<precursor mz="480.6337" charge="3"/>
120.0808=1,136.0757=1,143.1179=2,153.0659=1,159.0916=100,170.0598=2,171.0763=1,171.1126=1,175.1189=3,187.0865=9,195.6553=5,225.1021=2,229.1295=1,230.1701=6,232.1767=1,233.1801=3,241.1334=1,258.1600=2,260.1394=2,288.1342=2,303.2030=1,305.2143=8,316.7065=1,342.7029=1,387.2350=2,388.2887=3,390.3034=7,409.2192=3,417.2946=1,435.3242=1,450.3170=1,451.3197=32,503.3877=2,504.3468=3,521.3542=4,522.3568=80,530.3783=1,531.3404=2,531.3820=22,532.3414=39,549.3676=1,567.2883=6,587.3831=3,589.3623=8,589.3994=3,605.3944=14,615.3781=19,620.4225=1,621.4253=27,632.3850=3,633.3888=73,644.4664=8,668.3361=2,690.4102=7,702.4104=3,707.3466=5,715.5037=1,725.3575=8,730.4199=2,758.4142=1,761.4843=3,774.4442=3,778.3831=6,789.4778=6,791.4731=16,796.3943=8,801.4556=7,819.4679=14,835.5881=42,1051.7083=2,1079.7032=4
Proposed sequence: [+304.2071]-INTWVAK[+304.2071], confident
Modifications: a TMTpro tag on the N-terminus and a TMTpro tag on K7 | Elemental formula: C55[13C]14H112N12[15N]4O16 | Intensity explained: 67% | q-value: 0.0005 | Order not shown by the fragments: I1-N2
Annotation: 143.1179 -> VA-CO internal, 159.0916 -> immonium W, 171.1126 -> VA internal, 260.1394 -> TW-CO internal, 288.1342 -> TW internal, 305.2143 -> whole tag, 390.3034 -> a1, 451.3197 -> y1, 504.3468 -> a2, 522.3568 -> y2, 532.3414 -> b2, 605.3944 -> a3, 615.3781 -> b3-H2O, 621.4253 -> y3, 633.3888 -> b3, 791.4731 -> a4, 801.4556 -> b4-H2O, 819.4679 -> b4
Another precursor seems to contribute: [+304.2071]-LIIAGTSAYAR, 3+, precursor 480.62. Ions: 175.1189 -> y1, 409.2192 -> y3, 531.3820 -> b2, 567.2883 -> y5, 644.4664 -> b3, 668.3361 -> y6, 715.5037 -> b4, 725.3575 -> y7, 796.3943 -> y8

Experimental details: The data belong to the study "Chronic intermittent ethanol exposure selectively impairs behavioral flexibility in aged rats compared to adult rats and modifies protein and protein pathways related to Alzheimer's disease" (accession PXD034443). The sample material stems from Rattus norvegicus. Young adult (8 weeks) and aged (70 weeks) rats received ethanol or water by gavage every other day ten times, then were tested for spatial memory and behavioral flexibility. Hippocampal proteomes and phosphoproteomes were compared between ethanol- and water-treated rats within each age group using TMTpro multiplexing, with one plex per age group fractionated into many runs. Sample details: material: hippocampus; time: young adult (8 weeks old at start); tmt mix: ethanol gavage and water gavage rats; fraction: 19. Digestion protease: trypsin. Acquisition instrument: Q Exactive HF.